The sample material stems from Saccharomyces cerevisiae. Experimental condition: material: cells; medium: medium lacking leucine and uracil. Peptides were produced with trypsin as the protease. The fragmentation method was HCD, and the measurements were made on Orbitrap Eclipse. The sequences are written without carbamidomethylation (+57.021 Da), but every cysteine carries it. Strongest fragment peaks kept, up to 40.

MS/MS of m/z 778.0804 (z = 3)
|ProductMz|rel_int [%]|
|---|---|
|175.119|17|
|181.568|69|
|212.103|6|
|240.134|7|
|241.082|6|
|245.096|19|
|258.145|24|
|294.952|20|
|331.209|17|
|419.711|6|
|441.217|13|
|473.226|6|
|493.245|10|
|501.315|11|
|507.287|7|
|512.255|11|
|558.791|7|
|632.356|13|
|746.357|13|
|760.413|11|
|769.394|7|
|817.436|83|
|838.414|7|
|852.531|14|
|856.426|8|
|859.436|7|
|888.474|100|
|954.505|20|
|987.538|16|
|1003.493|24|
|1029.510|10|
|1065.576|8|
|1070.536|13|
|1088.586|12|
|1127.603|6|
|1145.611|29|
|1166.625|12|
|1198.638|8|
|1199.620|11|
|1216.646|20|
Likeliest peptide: SK[Acetyl]PM[Oxidation]PVASFIAGTVAGQMK[Acetyl]GVR
Confidence: 85%
Modified residues: acetylation on K2, oxidation on M4 and acetylation on K19 | Molecular formula: C102H170N28O30S2 | Theoretical neutral mass: 2331.2079 Da | Precursor mass error: +4.9 ppm | Backbone bonds with an ion: 15 of 21 | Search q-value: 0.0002 | Protein: Succinate--CoA ligase [ADP-forming] subunit alpha, mitochondrial (LSC1, P53598) | Protein's organism: Saccharomyces cerevisiae | Observed mass: 2331.219 Da
Annotation: y1 175.119, b2-H2O 240.134, int. PM[Oxidation] 245.096, b2 258.145, y3 331.209, b8-H2O^2 419.711, int. PM[Oxidation]PV 441.217, b9-H2O^2 493.245, y4 501.315, int. K[Acetyl]PM[Oxidation]P 512.255, b10^2 558.791, y5 632.356, y6 760.413, b7 769.394, y7 817.436, b8-H2O 838.414, b8 856.426, y8 888.474, y9 987.538, b9 1003.493, y10 1088.586, y11-H2O 1127.603, y11 1145.611, y12-H2O 1198.638, y12-NH3 1199.620, y12 1216.646